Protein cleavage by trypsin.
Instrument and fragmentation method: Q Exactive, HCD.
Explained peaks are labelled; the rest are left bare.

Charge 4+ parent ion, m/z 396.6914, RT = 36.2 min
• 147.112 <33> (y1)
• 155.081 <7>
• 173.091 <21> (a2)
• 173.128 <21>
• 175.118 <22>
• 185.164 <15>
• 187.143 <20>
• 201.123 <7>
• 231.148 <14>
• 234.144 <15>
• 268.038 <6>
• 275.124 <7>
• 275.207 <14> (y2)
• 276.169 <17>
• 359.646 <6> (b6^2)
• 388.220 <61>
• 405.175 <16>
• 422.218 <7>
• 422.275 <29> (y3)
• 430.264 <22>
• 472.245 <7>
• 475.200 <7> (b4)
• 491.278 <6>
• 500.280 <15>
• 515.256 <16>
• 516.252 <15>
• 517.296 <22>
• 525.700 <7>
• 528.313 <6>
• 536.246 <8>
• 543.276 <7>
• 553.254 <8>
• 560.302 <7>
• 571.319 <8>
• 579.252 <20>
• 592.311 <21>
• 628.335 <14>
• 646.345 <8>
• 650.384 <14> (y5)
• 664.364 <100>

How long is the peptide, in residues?
13 residues long.

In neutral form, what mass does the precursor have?
From (m/z − 1.00728) × 4 we get 1582.736 Da.

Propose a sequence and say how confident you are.
* AEHHQDSEDLFKK [very high]

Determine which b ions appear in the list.
b4 and b6.